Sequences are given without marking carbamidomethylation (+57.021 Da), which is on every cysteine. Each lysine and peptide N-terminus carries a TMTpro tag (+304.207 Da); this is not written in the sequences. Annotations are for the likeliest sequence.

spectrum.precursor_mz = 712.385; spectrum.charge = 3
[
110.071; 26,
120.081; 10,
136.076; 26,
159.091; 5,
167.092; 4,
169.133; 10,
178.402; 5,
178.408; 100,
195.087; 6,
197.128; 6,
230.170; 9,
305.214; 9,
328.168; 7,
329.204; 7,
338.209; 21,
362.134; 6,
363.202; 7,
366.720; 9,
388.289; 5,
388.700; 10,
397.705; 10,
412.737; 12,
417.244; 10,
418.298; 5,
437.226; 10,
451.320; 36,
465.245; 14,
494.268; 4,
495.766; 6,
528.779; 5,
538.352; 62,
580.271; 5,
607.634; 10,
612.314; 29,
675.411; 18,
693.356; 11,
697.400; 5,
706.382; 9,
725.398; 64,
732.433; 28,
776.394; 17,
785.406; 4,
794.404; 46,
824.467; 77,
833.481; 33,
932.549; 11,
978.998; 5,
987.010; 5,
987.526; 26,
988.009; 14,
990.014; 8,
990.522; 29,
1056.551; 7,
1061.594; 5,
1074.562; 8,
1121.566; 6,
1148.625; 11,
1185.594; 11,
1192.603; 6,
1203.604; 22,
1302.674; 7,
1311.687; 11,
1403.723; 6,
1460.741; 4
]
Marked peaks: y1 +K (451.320); y2 +S (538.352); y3 +H (675.411); y3^2 (338.209); y4 +G (732.433); y4^2 (366.720); y5 +T (833.481); y5^2 (417.244); y6 +V (932.549); y7 +E (1061.594); y8 +S (1148.625); y9 +Y (1311.687); b1 +C (465.245); b2 +F (612.314); b3 +L (725.398); b4 +V (824.467); b5 +Y (987.526); b6 +S (1074.562); b7 +E (1203.604); b8 +V (1302.674); b9 +T (1403.723); b10 +G (1460.741); y3-H2O^2 (329.204); b6-H2O (1056.551); b7-H2O (1185.594); a3 (697.400); parent-H2O^3 (706.382); GH-CO internal (167.092); GH internal (195.087); Imm-H (110.071); Imm-F (120.081); Imm-Y (136.076); tag ion (305.214)
Top hit: CFLVYSEVTGHSK
Estimated probability: 99%
Not ruled out: none
Mods: only the fixed ones
Chemical formula: C84[13C]14H153N19[15N]4O27S
Theoretical neutral mass: 2134.1378 Da
Intensity explained: 62%
Backbone bonds with an ion: 12 of 12
Organism: Homo sapiens
Precursor neutral mass: 2134.133 Da

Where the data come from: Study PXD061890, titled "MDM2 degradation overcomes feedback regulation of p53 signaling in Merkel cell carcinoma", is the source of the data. The material is from Homo sapiens. Proteins were subjected to digestion with trypsin. Spectra were recorded on Orbitrap Fusion Lumos using HCD fragmentation.